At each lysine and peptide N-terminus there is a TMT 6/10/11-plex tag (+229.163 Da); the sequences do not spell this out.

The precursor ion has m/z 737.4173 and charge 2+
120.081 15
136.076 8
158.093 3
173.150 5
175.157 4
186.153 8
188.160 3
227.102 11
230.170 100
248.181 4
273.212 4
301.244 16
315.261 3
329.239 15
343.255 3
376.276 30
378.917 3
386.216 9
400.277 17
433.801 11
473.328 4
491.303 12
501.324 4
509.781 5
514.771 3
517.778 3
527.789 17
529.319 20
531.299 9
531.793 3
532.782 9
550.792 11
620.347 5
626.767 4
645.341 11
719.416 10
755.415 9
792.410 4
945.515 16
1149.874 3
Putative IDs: {"VAEPEVEDK": "99%"}
Mods: only the fixed ones
Elemental formula: C59[13C]8H110N12[15N]2O22
Theoretical neutral mass: 1472.8128 Da
Error: +4.9 ppm
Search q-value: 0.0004
Neutral mass: 1472.820 Da
Stretches of unproven order: P4-E5
Assigned peaks:
cleaved tag 230.170
y1 376.276
b3 529.319
b2 400.277
a1 301.244
y6 945.515
b1 329.239
y2 491.303
y4 719.416
b5 755.415
y3 620.347
a3 501.324

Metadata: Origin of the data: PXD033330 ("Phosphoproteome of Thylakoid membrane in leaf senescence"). The sample was obtained from Arabidopsis thaliana. The sample: material: leaf thylakoid membrane; extract: phosphopeptides (Fe3+-NTA IMAC enrichment); fraction: 03. Proteolytic enzyme: trypsin. Run on Q Exactive.